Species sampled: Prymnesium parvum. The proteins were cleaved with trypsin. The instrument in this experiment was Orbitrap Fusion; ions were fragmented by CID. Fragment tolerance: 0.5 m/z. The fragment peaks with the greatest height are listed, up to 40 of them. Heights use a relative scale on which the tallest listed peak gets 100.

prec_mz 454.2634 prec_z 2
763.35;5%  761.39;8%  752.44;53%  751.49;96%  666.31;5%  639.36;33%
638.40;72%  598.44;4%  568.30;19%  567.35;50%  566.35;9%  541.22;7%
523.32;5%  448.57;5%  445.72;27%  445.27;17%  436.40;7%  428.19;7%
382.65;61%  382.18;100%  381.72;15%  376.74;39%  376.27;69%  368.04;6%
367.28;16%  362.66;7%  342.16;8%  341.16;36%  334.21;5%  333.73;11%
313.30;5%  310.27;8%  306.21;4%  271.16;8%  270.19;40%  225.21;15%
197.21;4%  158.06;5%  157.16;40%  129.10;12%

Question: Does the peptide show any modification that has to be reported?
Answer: None.

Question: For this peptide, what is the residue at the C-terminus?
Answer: It is lysine (K).

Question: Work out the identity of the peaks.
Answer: 751.49 = y7; 638.40 = y6; 376.27 = y7(2+); 752.44 = y7 isotope; 567.35 = y5; 157.16 = b2; 270.19 = b3; 341.16 = b4; 639.36 = y6 isotope; 568.30 = y5 isotope; 445.27 = parent-H2O(2+); 367.28 = y3; 129.10 = a2 or y1-H2O; 761.39 = b8; 310.27 = y2; 428.19 = b5; 313.30 = a4; 523.32 = b6-H2O; 598.44 = b7

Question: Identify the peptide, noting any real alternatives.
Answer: {"GVLASLGYK": "99%"}

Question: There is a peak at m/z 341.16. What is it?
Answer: m/z 341.16 represents b4, namely the first 4 residues (GVLA), charge 1+.

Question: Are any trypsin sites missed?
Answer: None were missed.

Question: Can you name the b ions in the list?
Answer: b2, b3, b4, b5, b7 and b8.